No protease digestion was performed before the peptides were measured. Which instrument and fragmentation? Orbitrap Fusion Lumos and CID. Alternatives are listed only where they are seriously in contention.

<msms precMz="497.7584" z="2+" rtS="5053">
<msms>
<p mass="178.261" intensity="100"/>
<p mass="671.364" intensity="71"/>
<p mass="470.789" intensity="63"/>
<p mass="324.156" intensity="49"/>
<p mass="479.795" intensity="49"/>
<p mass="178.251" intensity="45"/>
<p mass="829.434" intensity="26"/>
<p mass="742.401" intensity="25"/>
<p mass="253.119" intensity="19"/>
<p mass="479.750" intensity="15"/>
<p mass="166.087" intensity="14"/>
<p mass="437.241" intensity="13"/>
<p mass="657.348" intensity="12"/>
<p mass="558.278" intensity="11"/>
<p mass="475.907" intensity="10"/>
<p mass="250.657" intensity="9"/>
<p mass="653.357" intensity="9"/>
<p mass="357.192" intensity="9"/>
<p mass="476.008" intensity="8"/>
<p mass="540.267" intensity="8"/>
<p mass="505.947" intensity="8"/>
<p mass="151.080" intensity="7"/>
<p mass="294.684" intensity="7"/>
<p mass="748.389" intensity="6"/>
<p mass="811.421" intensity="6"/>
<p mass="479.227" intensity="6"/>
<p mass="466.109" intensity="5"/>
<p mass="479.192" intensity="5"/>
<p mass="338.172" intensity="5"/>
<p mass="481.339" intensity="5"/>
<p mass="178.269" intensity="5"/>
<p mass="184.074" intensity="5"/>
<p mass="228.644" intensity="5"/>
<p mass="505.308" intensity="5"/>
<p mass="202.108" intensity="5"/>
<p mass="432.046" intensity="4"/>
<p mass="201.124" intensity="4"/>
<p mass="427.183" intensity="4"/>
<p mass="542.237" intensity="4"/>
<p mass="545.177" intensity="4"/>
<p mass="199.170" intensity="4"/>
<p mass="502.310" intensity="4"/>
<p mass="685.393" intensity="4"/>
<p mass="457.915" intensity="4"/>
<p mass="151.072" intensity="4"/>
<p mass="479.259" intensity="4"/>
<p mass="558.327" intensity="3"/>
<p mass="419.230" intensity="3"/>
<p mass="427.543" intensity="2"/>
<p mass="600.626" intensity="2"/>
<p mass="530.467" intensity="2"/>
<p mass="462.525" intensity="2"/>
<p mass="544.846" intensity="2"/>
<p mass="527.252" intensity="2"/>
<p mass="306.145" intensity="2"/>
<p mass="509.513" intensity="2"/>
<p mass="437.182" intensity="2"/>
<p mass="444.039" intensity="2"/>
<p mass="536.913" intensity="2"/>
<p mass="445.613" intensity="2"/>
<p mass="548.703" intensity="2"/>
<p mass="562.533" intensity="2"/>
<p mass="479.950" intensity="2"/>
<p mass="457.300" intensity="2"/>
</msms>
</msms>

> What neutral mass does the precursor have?
993.502 Da, calculated as (m/z − 1.00728) × 2.

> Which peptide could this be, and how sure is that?
EVTDLLASF (confidence 99%)

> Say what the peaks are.
166.087 y1, 253.119 y2, 324.156 y3, 437.241 y4, 558.278 b5, 671.364 b6, 742.401 b7, 829.434 b8, 306.145 y3-H2O, 419.230 y4-H2O, 748.389 y7-H2O, 427.183 b4-H2O, 540.267 b5-H2O, 653.357 b6-H2O, 811.421 b8-H2O, 201.124 a2

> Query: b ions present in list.
b5, b6, b7 and b8.

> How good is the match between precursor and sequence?
Calculated m/z: 497.7582; error: +0.4 ppm.

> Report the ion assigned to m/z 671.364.
It is b6 at m/z 671.364: the first 6 residues (EVTDLL), charge 1+.